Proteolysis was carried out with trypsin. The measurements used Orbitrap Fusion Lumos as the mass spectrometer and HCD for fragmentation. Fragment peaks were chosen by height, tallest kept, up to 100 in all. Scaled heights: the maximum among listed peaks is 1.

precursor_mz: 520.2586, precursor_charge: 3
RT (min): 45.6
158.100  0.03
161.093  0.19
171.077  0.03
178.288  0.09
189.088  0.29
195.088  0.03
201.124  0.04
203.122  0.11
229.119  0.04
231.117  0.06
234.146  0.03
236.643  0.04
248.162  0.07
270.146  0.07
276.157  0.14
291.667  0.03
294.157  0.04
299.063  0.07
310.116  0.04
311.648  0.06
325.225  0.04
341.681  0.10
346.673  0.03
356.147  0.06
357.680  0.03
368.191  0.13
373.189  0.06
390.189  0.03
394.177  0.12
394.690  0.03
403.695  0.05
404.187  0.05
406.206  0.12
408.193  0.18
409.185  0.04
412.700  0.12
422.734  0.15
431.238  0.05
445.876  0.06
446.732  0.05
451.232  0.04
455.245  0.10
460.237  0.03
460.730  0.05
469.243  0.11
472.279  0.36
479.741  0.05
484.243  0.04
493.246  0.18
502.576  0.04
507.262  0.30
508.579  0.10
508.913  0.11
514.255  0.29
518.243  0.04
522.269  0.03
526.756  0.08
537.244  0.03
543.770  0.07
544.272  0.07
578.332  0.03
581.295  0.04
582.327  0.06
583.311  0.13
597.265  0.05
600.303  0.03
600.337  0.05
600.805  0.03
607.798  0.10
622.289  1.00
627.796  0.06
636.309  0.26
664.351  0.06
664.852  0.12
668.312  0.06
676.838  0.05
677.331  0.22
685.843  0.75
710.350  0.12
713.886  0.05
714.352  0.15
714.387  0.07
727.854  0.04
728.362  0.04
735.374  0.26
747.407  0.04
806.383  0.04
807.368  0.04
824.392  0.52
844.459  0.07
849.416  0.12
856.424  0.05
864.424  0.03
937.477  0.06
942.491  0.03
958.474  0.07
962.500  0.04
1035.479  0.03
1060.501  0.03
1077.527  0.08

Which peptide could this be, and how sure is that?
1. STVGHDLNLDVC(pam)SK (0.90)

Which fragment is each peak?
- a2, 161.093
- b2-H2O, 171.077
- b2, 189.088
- internal GH, 195.088
- internal TV, 201.124
- internal DL, 229.119
- y2, 234.146
- b3-H2O, 270.146
- internal VGH, 294.157
- internal GHD, 310.116
- y5(2+), 311.648
- b7-H2O(2+), 346.673
- y6(2+), 368.191
- b8-H2O(2+), 403.695
- b8-NH3(2+), 404.187
- y3, 408.193
- internal VGHD, 409.185
- b8(2+), 412.700
- b9-H2O(2+), 460.237
- b9-NH3(2+), 460.730
- b9(2+), 469.243
- y4, 507.262
- precursor-H2O(3+), 514.255
- b10-NH3(2+), 518.243
- b10(2+), 526.756
- b6, 597.265
- y10(2+), 607.798
- y5, 622.289
- y11-NH3(2+), 627.796
- y11(2+), 636.309
- y12-H2O(2+), 676.838
- y12-NH3(2+), 677.331
- y12(2+), 685.843
- b7, 710.350
- y13-NH3(2+), 727.854
- y13-NH3(2+) M+1, 728.362
- y6, 735.374
- b8-H2O, 806.383
- b8-NH3, 807.368
- b8, 824.392
- y7, 849.416
- b9, 937.477
- y8, 962.500
- b10-NH3, 1035.479
- y9-NH3, 1060.501
- y9, 1077.527

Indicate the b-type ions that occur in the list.
b2, b6, b7, b8, b9 and b10.